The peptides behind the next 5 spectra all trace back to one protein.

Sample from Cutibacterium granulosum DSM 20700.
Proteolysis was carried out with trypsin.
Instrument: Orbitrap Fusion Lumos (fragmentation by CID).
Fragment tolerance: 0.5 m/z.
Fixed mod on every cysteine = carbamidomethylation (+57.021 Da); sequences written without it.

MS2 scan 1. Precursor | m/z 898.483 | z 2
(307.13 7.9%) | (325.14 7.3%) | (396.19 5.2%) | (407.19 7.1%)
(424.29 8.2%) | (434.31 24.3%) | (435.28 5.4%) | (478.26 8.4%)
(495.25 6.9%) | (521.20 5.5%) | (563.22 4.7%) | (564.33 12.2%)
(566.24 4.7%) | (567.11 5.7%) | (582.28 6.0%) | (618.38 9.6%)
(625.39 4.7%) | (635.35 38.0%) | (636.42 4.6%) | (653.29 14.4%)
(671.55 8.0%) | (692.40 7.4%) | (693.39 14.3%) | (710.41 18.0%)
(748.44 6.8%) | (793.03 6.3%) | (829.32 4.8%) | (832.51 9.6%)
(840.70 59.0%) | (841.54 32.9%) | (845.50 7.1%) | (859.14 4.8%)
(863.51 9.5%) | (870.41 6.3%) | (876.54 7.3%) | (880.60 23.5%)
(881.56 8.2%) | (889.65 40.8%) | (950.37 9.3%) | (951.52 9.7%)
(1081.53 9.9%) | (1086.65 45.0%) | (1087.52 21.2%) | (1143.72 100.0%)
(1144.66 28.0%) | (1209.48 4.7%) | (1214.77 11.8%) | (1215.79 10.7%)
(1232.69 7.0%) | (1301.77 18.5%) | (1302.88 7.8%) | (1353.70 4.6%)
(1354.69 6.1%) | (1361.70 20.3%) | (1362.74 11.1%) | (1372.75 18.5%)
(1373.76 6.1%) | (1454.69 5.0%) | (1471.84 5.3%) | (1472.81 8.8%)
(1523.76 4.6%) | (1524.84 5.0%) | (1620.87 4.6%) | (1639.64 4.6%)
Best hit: NPIVASAGPIQQTTDGVK
ID confidence: near certain, 99%
Not ruled out: none in contention
Fragment ions:
(307.13 7.9%) b3-H2O | (325.14 7.3%) b3 | (396.19 5.2%) ? | (407.19 7.1%) b4-NH3
(424.29 8.2%) b4 | (434.31 24.3%) ? | (435.28 5.4%) ? | (478.26 8.4%) b5-NH3
(495.25 6.9%) ? | (521.20 5.5%) ? | (563.22 4.7%) ? | (564.33 12.2%) b6-H2O
(566.24 4.7%) ? | (567.11 5.7%) ? | (582.28 6.0%) b6 | (618.38 9.6%) ?
(625.39 4.7%) a7 | (635.35 38.0%) b7-H2O | (636.42 4.6%) ? | (653.29 14.4%) b7
(671.55 8.0%) ? | (692.40 7.4%) b8-H2O | (693.39 14.3%) b8-NH3 | (710.41 18.0%) b8
(748.44 6.8%) y7 | (793.03 6.3%) y16 2+ | (829.32 4.8%) ? | (832.51 9.6%) y17-H2O 2+
(840.70 59.0%) ? | (841.54 32.9%) ? | (845.50 7.1%) ? | (859.14 4.8%) ?
(863.51 9.5%) ? | (870.41 6.3%) ? | (876.54 7.3%) y8 | (880.60 23.5%) ?
(881.56 8.2%) ? | (889.65 40.8%) prec-H2O 2+ | (950.37 9.3%) ? | (951.52 9.7%) ?
(1081.53 9.9%) ? | (1086.65 45.0%) y10 | (1087.52 21.2%) y10 M+1 | (1143.72 100.0%) y11
(1144.66 28.0%) y11 M+1 | (1209.48 4.7%) ? | (1214.77 11.8%) y12 | (1215.79 10.7%) y12 M+1
(1232.69 7.0%) ? | (1301.77 18.5%) y13 | (1302.88 7.8%) y13 M+1 | (1353.70 4.6%) ?
(1354.69 6.1%) y14-H2O | (1361.70 20.3%) b14-NH3 | (1362.74 11.1%) b14-NH3 M+1 | (1372.75 18.5%) y14
(1373.76 6.1%) y14 M+1 | (1454.69 5.0%) ? | (1471.84 5.3%) y15 | (1472.81 8.8%) ?
(1523.76 4.6%) ? | (1524.84 5.0%) ? | (1620.87 4.6%) ? | (1639.64 4.6%) ?

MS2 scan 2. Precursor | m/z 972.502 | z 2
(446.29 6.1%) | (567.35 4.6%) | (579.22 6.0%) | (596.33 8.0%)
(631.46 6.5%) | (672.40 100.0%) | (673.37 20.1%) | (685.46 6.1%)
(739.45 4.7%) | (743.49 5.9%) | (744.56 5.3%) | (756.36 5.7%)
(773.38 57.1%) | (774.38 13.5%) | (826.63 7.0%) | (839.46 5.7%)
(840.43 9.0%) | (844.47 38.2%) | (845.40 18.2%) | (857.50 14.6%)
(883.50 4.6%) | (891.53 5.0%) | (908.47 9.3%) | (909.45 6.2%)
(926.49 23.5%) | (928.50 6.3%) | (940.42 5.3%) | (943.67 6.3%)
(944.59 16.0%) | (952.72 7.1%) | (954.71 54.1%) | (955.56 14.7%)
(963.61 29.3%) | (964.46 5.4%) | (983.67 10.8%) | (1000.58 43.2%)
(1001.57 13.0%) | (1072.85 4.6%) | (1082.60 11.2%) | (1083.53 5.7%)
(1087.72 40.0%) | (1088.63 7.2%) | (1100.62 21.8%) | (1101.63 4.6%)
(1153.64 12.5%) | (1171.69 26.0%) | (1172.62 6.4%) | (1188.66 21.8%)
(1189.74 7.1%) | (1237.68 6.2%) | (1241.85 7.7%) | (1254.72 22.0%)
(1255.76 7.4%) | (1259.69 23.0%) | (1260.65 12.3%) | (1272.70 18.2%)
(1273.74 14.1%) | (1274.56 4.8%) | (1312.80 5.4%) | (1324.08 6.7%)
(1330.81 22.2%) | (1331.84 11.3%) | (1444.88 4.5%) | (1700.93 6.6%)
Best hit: QVDASIAATSGVATPEDAIK
ID confidence: near certain, 99%
Not ruled out: none in contention
Fragment ions:
(446.29 6.1%) y4 | (567.35 4.6%) ? | (579.22 6.0%) ? | (596.33 8.0%) b6-H2O
(631.46 6.5%) ? | (672.40 100.0%) y6 | (673.37 20.1%) y6 M+1 | (685.46 6.1%) b7
(739.45 4.7%) b8-NH3 | (743.49 5.9%) ? | (744.56 5.3%) ? | (756.36 5.7%) ?
(773.38 57.1%) y7 | (774.38 13.5%) y7 M+1 | (826.63 7.0%) y8-H2O | (839.46 5.7%) b9-H2O
(840.43 9.0%) b9-NH3 | (844.47 38.2%) y8 | (845.40 18.2%) y8 M+1 | (857.50 14.6%) b9
(883.50 4.6%) ? | (891.53 5.0%) ? | (908.47 9.3%) y19 2+ | (909.45 6.2%) ?
(926.49 23.5%) b10-H2O or y9-NH3 | (928.50 6.3%) ? | (940.42 5.3%) ? | (943.67 6.3%) y9
(944.59 16.0%) b10 | (952.72 7.1%) ? | (954.71 54.1%) ? | (955.56 14.7%) ?
(963.61 29.3%) prec-H2O 2+ | (964.46 5.4%) ? | (983.67 10.8%) b11-H2O or y10-NH3 | (1000.58 43.2%) y10
(1001.57 13.0%) b11 | (1072.85 4.6%) ? | (1082.60 11.2%) b12-H2O | (1083.53 5.7%) ?
(1087.72 40.0%) y11 | (1088.63 7.2%) y11 M+1 | (1100.62 21.8%) b12 | (1101.63 4.6%) b12 M+1
(1153.64 12.5%) b13-H2O | (1171.69 26.0%) b13 | (1172.62 6.4%) b13 M+1 | (1188.66 21.8%) y12
(1189.74 7.1%) y12 M+1 | (1237.68 6.2%) ? | (1241.85 7.7%) ? | (1254.72 22.0%) b14-H2O
(1255.76 7.4%) ? | (1259.69 23.0%) y13 | (1260.65 12.3%) y13 M+1 | (1272.70 18.2%) b14
(1273.74 14.1%) b14 M+1 | (1274.56 4.8%) ? | (1312.80 5.4%) y14-H2O | (1324.08 6.7%) ?
(1330.81 22.2%) y14 | (1331.84 11.3%) y14 M+1 | (1444.88 4.5%) ? | (1700.93 6.6%) ?

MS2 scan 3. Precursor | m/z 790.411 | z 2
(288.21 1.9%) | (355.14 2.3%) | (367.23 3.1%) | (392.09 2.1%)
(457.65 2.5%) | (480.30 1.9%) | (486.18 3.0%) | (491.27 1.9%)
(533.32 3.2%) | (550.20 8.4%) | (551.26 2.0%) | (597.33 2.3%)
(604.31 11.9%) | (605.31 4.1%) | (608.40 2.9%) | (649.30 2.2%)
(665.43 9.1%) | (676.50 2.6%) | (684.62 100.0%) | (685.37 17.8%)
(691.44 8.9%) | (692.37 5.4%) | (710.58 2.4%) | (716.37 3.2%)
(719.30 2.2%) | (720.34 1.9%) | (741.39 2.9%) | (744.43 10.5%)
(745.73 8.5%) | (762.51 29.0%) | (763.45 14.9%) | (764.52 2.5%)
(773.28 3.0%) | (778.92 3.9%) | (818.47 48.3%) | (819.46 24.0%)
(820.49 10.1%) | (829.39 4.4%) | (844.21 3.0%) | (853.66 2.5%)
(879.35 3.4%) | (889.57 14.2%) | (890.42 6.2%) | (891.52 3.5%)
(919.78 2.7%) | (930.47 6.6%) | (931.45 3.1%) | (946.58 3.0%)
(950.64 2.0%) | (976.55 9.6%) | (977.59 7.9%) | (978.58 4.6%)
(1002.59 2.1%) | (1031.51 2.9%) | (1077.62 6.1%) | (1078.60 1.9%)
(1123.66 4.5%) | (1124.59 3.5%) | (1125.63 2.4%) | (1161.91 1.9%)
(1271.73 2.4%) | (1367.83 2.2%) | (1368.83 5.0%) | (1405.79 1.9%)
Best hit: VLPFFSAPGNMMLR
ID confidence: near certain, 99%
Not ruled out: none in contention
Fragment ions:
(288.21 1.9%) y2 | (355.14 2.3%) ? | (367.23 3.1%) ? | (392.09 2.1%) ?
(457.65 2.5%) ? | (480.30 1.9%) ? | (486.18 3.0%) ? | (491.27 1.9%) ?
(533.32 3.2%) y4-NH3 | (550.20 8.4%) y4 | (551.26 2.0%) y4 M+1 | (597.33 2.3%) ?
(604.31 11.9%) b5 | (605.31 4.1%) b5 M+1 | (608.40 2.9%) ? | (649.30 2.2%) ?
(665.43 9.1%) ? | (676.50 2.6%) ? | (684.62 100.0%) y12 2+ | (685.37 17.8%) ?
(691.44 8.9%) b6 | (692.37 5.4%) ? | (710.58 2.4%) ? | (716.37 3.2%) ?
(719.30 2.2%) ? | (720.34 1.9%) ? | (741.39 2.9%) ? | (744.43 10.5%) b7-H2O
(745.73 8.5%) ? | (762.51 29.0%) b7 | (763.45 14.9%) b7 M+1 | (764.52 2.5%) ?
(773.28 3.0%) ? | (778.92 3.9%) ? | (818.47 48.3%) y7 | (819.46 24.0%) y7 M+1
(820.49 10.1%) ? | (829.39 4.4%) ? | (844.21 3.0%) ? | (853.66 2.5%) ?
(879.35 3.4%) ? | (889.57 14.2%) y8 | (890.42 6.2%) y8 M+1 | (891.52 3.5%) ?
(919.78 2.7%) ? | (930.47 6.6%) ? | (931.45 3.1%) ? | (946.58 3.0%) ?
(950.64 2.0%) ? | (976.55 9.6%) y9 | (977.59 7.9%) ? | (978.58 4.6%) ?
(1002.59 2.1%) a10 | (1031.51 2.9%) ? | (1077.62 6.1%) ? | (1078.60 1.9%) ?
(1123.66 4.5%) y10 | (1124.59 3.5%) y10 M+1 | (1125.63 2.4%) ? | (1161.91 1.9%) ?
(1271.73 2.4%) ? | (1367.83 2.2%) y12 | (1368.83 5.0%) ? | (1405.79 1.9%) b13

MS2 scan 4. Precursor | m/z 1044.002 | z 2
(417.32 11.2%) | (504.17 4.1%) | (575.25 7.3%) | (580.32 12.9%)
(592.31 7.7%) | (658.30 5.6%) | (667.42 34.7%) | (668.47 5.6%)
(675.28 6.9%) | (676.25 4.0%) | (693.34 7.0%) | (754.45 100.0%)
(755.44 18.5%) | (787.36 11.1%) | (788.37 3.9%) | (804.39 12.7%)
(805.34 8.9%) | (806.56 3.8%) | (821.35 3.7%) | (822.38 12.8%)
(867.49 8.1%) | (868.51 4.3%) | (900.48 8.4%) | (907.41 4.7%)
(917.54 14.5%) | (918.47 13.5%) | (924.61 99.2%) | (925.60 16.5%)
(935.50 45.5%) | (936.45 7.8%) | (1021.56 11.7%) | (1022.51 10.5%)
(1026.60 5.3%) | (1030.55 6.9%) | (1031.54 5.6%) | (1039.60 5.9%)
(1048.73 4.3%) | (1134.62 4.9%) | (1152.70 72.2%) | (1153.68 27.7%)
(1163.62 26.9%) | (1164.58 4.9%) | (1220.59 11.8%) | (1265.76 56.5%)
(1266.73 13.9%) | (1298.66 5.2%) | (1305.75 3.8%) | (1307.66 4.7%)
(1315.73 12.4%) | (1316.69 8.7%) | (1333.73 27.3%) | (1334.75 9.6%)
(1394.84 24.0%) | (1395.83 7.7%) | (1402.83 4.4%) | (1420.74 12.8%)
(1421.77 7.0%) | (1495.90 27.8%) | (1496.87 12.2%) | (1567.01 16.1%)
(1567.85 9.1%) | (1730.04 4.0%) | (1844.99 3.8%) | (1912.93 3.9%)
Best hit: NGADYATEIIDGLSSYLER
ID confidence: near certain, 99%
Not ruled out: none in contention
Fragment ions:
(417.32 11.2%) y3 | (504.17 4.1%) b5-NH3 | (575.25 7.3%) b6-NH3 | (580.32 12.9%) y4
(592.31 7.7%) b6 | (658.30 5.6%) ? | (667.42 34.7%) y5 | (668.47 5.6%) y5 M+1
(675.28 6.9%) b7-H2O | (676.25 4.0%) ? | (693.34 7.0%) b7 | (754.45 100.0%) y6
(755.44 18.5%) y6 M+1 | (787.36 11.1%) ? | (788.37 3.9%) ? | (804.39 12.7%) b8-H2O
(805.34 8.9%) ? | (806.56 3.8%) ? | (821.35 3.7%) ? | (822.38 12.8%) b8
(867.49 8.1%) y7 | (868.51 4.3%) y7 M+1 | (900.48 8.4%) ? | (907.41 4.7%) ?
(917.54 14.5%) b9-H2O | (918.47 13.5%) ? | (924.61 99.2%) y8 | (925.60 16.5%) y8 M+1
(935.50 45.5%) b9 | (936.45 7.8%) b9 M+1 | (1021.56 11.7%) y9-H2O | (1022.51 10.5%) ?
(1026.60 5.3%) ? | (1030.55 6.9%) b10-H2O | (1031.54 5.6%) ? | (1039.60 5.9%) y9
(1048.73 4.3%) b10 | (1134.62 4.9%) y10-H2O | (1152.70 72.2%) y10 | (1153.68 27.7%) y10 M+1
(1163.62 26.9%) b11 | (1164.58 4.9%) b11 M+1 | (1220.59 11.8%) b12 | (1265.76 56.5%) y11
(1266.73 13.9%) y11 M+1 | (1298.66 5.2%) ? | (1305.75 3.8%) a13 | (1307.66 4.7%) ?
(1315.73 12.4%) b13-H2O | (1316.69 8.7%) ? | (1333.73 27.3%) b13 | (1334.75 9.6%) b13 M+1
(1394.84 24.0%) y12 | (1395.83 7.7%) y12 M+1 | (1402.83 4.4%) b14-H2O | (1420.74 12.8%) b14
(1421.77 7.0%) b14 M+1 | (1495.90 27.8%) y13 | (1496.87 12.2%) y13 M+1 | (1567.01 16.1%) y14
(1567.85 9.1%) y14 M+1 | (1730.04 4.0%) y15 | (1844.99 3.8%) y16 | (1912.93 3.9%) b18

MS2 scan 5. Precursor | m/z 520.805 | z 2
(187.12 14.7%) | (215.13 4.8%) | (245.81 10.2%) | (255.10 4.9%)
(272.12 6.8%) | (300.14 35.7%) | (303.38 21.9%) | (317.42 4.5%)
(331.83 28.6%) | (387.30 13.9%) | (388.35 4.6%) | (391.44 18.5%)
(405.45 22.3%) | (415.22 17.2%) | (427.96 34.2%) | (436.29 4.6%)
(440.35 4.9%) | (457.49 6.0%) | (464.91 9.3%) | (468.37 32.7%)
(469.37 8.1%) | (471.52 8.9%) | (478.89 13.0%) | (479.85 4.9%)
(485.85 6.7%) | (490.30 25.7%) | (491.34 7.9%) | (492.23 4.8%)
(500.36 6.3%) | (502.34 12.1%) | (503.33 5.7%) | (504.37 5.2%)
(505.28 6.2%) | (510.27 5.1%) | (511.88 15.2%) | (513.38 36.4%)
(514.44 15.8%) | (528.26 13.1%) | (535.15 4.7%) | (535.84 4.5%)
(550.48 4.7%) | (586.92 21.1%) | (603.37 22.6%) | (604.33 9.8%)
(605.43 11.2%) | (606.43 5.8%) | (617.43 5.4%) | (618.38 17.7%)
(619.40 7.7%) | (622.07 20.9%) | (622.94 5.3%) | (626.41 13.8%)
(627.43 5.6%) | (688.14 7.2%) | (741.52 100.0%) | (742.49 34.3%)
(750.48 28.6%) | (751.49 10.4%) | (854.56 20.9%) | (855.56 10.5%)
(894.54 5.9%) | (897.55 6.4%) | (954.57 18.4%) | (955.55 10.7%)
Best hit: DAIDIPVAVK
ID confidence: near certain, 99%
Not ruled out: none in contention
Fragment ions:
(187.12 14.7%) b2 | (215.13 4.8%) ? | (245.81 10.2%) ? | (255.10 4.9%) ?
(272.12 6.8%) a3 | (300.14 35.7%) b3 | (303.38 21.9%) ? | (317.42 4.5%) ?
(331.83 28.6%) ? | (387.30 13.9%) a4 | (388.35 4.6%) ? | (391.44 18.5%) ?
(405.45 22.3%) ? | (415.22 17.2%) b4 | (427.96 34.2%) y8 2+ | (436.29 4.6%) ?
(440.35 4.9%) ? | (457.49 6.0%) ? | (464.91 9.3%) ? | (468.37 32.7%) ?
(469.37 8.1%) ? | (471.52 8.9%) ? | (478.89 13.0%) ? | (479.85 4.9%) ?
(485.85 6.7%) ? | (490.30 25.7%) ? | (491.34 7.9%) ? | (492.23 4.8%) ?
(500.36 6.3%) a5 | (502.34 12.1%) ? | (503.33 5.7%) ? | (504.37 5.2%) ?
(505.28 6.2%) ? | (510.27 5.1%) b5-H2O | (511.88 15.2%) prec-H2O 2+ | (513.38 36.4%) y5
(514.44 15.8%) y5 M+1 | (528.26 13.1%) b5 | (535.15 4.7%) ? | (535.84 4.5%) ?
(550.48 4.7%) ? | (586.92 21.1%) ? | (603.37 22.6%) ? | (604.33 9.8%) ?
(605.43 11.2%) ? | (606.43 5.8%) ? | (617.43 5.4%) ? | (618.38 17.7%) ?
(619.40 7.7%) ? | (622.07 20.9%) ? | (622.94 5.3%) ? | (626.41 13.8%) y6
(627.43 5.6%) y6 M+1 | (688.14 7.2%) ? | (741.52 100.0%) y7 | (742.49 34.3%) y7 M+1
(750.48 28.6%) ? | (751.49 10.4%) ? | (854.56 20.9%) y8 | (855.56 10.5%) y8 M+1
(894.54 5.9%) b9 | (897.55 6.4%) ? | (954.57 18.4%) ? | (955.55 10.7%) ?

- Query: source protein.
  Dihydroorotate dehydrogenase 2 (H641_03812, U1FC64).

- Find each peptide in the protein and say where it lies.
  NPIVASAGPIQQTTDGVK (16-33), DAIDIPVAVK (164-173), VLPFFSAPGNMMLR (174-187), QVDASIAATSGVATPEDAIK (239-258), NGADYATEIIDGLSSYLER (276-294).

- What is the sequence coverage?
  Coverage by residue: 81 of 337 (24%).